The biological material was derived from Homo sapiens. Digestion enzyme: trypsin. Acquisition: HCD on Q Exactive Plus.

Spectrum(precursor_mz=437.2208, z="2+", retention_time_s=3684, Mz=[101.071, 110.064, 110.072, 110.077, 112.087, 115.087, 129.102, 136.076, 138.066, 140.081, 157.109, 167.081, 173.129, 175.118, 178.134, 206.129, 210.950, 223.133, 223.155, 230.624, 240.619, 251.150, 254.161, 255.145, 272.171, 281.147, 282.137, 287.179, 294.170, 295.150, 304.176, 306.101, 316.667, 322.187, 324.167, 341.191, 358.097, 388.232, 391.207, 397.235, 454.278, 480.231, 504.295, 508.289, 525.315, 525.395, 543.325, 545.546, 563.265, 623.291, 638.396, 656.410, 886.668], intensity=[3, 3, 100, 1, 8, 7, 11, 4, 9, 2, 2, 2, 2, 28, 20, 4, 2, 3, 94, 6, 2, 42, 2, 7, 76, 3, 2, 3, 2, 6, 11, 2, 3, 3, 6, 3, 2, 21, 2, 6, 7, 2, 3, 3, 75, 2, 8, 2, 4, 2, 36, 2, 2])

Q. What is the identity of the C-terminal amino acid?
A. Arginine (R)

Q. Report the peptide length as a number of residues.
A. It has 7 residues.

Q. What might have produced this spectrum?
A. HIALS[Phospho]PR
Est. probability: 0.95

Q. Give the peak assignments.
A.
Imm-H 110.072
a2 223.155
y2 272.171
y5-H3PO4 525.315
b2 251.150
y6-H3PO4 638.396
y1 175.118
parent-H3PO4^2 388.232
b3-H2O 304.176
Imm-R-NH3 112.087
y2-NH3 255.145
y4-H3PO4 454.278
b5-H3PO4 504.295
b3 322.187
y3-H3PO4 341.191
y2-H2O 254.161
y1-H2O 157.109
y5 623.291

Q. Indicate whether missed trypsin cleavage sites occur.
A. The peptide contains none.

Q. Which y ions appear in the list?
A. y1, y2 and y5.